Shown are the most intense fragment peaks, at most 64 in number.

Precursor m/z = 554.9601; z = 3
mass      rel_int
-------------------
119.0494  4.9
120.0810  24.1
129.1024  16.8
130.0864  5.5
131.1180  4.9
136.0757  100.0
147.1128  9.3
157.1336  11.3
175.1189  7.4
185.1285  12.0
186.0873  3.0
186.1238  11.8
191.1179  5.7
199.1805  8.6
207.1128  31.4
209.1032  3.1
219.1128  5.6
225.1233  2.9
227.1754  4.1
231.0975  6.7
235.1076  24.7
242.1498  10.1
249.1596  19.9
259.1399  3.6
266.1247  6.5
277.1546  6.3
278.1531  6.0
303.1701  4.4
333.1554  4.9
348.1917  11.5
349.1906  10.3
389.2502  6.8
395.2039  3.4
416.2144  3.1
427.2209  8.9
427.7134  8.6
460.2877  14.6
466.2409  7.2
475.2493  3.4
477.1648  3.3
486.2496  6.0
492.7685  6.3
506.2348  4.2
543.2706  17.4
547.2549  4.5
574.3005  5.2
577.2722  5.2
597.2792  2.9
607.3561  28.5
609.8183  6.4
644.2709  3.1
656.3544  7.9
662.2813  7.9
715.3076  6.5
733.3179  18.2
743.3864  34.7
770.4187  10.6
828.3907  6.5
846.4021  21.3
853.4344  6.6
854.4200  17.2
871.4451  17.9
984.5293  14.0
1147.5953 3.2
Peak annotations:
175.1189,y1
389.2502,y3
460.2877,y4
607.3561,y5
770.4187,y6
219.1128,b2
333.1554,b3
259.1399,y2-NH3
186.1238,y3-H2O^2+
191.1179,a2
120.0810,imm F
136.0757,imm Y
Hits:
1. FANVLANYYFALTR (0.99)
Modifications: none
Elemental formula: C80H115N19O20
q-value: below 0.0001
Protein match: Corrinoid adenosyltransferase (VSAL_II1072, B6EPW3)
Position in protein: 143-156
Observed mass: 1661.858 Da
Order not fixed by the main ion series: F1-A2, V4-Y8, L12-T13

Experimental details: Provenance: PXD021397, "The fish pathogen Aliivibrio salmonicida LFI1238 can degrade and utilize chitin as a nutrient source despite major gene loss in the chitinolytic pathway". Organism of origin: Aliivibrio salmonicida LFI1238. Sample details: strain: LFI1238; medium: minimal medium with 1% beta-chitin as sole carbon source; time: mid-exponential phase. The proteins were cleaved with trypsin. Acquisition: HCD on Q Exactive.